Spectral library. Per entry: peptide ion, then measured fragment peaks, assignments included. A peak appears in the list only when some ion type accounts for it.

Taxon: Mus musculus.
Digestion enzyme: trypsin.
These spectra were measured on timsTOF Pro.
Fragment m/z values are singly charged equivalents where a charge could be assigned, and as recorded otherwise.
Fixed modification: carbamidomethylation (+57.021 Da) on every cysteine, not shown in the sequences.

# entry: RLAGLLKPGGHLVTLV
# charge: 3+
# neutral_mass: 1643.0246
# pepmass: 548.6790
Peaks
(349.16, 10.2) int. PGGH
(398.25, 3.5) b4
(462.25, 13.9) int. PGGHL
(511.33, 32.6) b5
(541.83, 3.1) b11-H2O++
(561.31, 17.5) int. PGGHLV
(596.42, 34.1) a6
(624.42, 67.1) b6
(752.51, 31.4) b7
(892.52, 5.7) y9
(963.61, 7.2) b10
(1072.67, 5.6) a11
(1100.67, 100.0) b11
(1185.76, 33.5) a12
(1213.75, 44.4) b12
(1294.81, 5.2) b13-H2O
(1312.81, 44.3) b13
(1395.86, 45.5) b14-H2O
(1413.86, 47.4) b14
(1526.96, 8.5) b15
Match probability: 99%

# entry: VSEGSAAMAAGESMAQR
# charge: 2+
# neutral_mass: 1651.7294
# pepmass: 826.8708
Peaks
(374.21, 3.5) y3
(442.19, 9.1) b5-H2O
(460.20, 7.1) b5
(503.24, 8.0) a6
(505.25, 3.5) y4
(513.23, 7.4) b6-H2O
(531.24, 3.8) b6
(574.28, 4.4) y5-H2O
(584.27, 10.8) b7-H2O
(592.28, 16.4) y5
(602.27, 22.2) b7
(715.30, 7.3) b8-H2O
(721.33, 7.7) y6
(777.33, 5.6) y16++
(778.35, 70.5) y7
(786.34, 4.5) b9-H2O
(804.35, 10.7) b9
(849.39, 75.0) y8
(857.37, 4.1) b10-H2O
(875.39, 7.4) b10
(920.42, 100.0) y9
(1051.46, 54.2) y10
(1122.50, 35.5) y11
(1193.54, 12.7) y12
Match probability: 99%